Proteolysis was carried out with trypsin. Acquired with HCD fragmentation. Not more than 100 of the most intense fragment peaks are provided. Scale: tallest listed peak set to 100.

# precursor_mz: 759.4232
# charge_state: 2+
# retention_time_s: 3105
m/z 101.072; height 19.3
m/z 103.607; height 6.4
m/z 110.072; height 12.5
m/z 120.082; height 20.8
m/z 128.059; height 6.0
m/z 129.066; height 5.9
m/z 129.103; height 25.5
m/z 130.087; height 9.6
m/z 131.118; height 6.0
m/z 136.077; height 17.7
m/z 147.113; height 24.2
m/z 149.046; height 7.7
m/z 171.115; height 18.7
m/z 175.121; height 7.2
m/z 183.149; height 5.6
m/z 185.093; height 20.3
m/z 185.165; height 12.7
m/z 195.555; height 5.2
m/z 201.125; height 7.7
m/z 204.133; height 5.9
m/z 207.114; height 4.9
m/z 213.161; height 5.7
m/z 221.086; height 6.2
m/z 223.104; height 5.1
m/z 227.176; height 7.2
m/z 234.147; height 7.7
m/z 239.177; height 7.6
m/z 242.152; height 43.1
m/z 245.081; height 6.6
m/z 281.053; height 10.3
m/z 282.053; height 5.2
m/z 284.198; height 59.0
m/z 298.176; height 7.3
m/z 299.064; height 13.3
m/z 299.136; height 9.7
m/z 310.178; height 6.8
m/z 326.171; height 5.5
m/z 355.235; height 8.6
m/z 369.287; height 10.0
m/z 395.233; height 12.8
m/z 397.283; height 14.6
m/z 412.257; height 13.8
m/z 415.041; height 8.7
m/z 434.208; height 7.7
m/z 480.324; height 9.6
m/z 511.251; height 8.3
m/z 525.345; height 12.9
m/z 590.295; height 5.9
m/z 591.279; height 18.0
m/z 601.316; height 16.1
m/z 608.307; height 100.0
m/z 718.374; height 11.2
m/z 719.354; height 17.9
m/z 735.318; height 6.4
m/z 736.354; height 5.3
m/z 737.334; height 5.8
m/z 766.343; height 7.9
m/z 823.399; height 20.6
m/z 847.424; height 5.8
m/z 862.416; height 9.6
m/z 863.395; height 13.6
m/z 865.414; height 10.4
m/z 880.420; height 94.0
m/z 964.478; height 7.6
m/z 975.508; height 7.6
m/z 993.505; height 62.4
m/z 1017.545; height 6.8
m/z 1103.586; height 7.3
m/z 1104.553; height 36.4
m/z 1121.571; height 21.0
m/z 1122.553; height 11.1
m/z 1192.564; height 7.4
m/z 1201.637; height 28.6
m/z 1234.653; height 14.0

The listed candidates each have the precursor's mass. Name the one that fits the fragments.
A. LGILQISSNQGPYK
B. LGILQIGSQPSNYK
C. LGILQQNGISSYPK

B (LGILQIGSQPSNYK). Matches (b and y ions) = 10 for A, 13 for B and 8 for C.

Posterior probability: 0.99
Annotated peaks: 608.307: y5, 880.420: y8, 993.505: y9, 284.198: b3, 242.152: internal LQ, 1104.553: y10-NH3, 129.103: y1-H2O, 147.113: y1, 1121.571: y10, 823.399: y7, 185.093: internal PS, 101.072: immonium Q, 171.115: b2, 591.279: y5-NH3, 136.077: immonium Y, 397.283: b4, 1234.653: y11, 412.257: internal GILQ, 863.395: y8-NH3, 525.345: b5, 369.287: a4, 299.136: internal PSN, 130.087: y1-NH3, 862.416: y8-H2O, 355.235: internal ILQ, 511.251: y4, 975.508: y9-H2O, 227.176: internal IL, 310.178: y2, 590.295: y5-H2O